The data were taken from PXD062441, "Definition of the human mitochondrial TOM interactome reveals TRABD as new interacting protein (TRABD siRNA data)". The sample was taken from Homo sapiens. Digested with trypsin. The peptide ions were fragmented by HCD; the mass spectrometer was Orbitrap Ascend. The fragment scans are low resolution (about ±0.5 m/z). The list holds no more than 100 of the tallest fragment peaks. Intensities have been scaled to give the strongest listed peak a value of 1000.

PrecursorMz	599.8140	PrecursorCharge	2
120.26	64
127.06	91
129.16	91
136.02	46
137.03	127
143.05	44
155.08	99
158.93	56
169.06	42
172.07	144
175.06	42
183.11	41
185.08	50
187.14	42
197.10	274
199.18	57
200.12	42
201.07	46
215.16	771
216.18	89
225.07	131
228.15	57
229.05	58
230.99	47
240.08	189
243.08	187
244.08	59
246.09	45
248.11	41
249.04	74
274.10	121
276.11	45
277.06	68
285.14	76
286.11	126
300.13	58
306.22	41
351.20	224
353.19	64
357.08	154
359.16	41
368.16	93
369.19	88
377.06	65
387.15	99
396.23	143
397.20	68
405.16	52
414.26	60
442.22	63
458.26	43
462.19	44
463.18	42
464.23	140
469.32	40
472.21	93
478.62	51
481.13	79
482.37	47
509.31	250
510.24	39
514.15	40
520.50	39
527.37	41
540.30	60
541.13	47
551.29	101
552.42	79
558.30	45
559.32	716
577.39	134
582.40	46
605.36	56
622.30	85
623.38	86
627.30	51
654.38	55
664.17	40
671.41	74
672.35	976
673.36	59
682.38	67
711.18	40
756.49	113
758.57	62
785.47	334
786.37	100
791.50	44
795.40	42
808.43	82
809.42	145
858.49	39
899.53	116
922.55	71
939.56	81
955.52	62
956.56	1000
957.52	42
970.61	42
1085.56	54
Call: EIGNIISDAMK[Label:13C(6)15N(2)], secure, 99%
PTMs: a heavy SILAC label on K11 | Chemical formula: C44[13C]6H87N11[15N]2O18S | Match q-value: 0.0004 | Source protein: 60 kDa heat shock protein, mitochondrial (HSPD1, P10809) | Residues: 181-191 | Organism: Homo sapiens
Labelled peaks: 956.56 y_9; 672.35 y_6; 215.16 a_2; 559.32 y_5; 785.47 y_7; 509.31 b_5-H2O; 243.08 b_2; 357.08 y_3; 396.23 b_4-H2O; 225.07 b_2-H2O; 137.03 y_1-H2O; 286.11 y_2; 899.53 y_8; 786.37 y_7 13C; 155.08 y_1; 472.21 y_4; 623.38 b_6-NH3; 622.30 b_6-H2O; 939.56 y_9-NH3; 414.26 b_4; 673.36 y_6 13C; 300.13 b_3; 654.38 y_6-H2O; 957.52 y_9 13C; 527.37 b_5